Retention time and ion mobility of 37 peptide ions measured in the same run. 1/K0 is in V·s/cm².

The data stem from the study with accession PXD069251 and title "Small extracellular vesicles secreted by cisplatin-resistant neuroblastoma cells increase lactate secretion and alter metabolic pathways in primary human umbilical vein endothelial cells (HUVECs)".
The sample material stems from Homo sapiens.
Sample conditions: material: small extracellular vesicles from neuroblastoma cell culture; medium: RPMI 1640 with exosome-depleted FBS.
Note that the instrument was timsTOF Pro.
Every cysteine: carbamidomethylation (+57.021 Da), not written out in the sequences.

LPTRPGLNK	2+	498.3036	11.7	0.841
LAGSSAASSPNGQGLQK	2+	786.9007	12.8	1.013
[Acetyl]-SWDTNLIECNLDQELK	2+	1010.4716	50.7	1.152
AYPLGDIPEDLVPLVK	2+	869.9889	53.6	1.106
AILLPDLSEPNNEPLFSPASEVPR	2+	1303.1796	52.5	1.302
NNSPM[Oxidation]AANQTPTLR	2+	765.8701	14.8	0.983
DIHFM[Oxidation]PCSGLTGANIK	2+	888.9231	31.7	1.080
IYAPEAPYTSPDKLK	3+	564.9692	25.4	0.903
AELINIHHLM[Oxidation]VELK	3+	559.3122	33.6	0.824
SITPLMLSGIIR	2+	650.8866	49.0	0.937
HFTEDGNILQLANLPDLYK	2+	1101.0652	49.2	1.259
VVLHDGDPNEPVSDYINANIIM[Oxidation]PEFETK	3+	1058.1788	44.6	1.061
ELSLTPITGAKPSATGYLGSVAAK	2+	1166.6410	38.3	1.280
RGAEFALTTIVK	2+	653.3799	31.2	0.955
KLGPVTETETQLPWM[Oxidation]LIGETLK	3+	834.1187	51.7	0.963
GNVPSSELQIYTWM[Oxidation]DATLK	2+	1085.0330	43.4	1.201
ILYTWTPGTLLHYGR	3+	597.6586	43.8	0.894
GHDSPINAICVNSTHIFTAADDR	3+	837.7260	35.0	1.037
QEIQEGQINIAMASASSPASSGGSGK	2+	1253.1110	33.9	1.255
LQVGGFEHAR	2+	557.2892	16.7	0.887
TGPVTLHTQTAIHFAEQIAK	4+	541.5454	34.7	0.850
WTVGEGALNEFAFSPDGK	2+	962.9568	46.5	1.120
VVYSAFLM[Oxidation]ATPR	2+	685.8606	35.5	1.035
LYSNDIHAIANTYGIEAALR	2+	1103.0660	41.3	1.260
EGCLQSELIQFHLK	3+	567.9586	38.3	0.839
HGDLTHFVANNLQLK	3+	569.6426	30.8	0.865
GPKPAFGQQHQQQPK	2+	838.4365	9.3	1.054
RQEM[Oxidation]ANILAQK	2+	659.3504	12.1	0.958
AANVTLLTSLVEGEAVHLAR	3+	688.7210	51.7	0.962
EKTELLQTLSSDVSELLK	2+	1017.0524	55.8	1.190
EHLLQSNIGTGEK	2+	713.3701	16.6	0.986
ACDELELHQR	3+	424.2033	13.7	0.737
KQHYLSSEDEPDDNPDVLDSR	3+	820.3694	21.7	0.934
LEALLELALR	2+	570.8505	49.0	0.887
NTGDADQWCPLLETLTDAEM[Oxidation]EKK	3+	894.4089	48.4	1.036
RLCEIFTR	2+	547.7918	20.3	0.887
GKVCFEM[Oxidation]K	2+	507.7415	9.9	0.834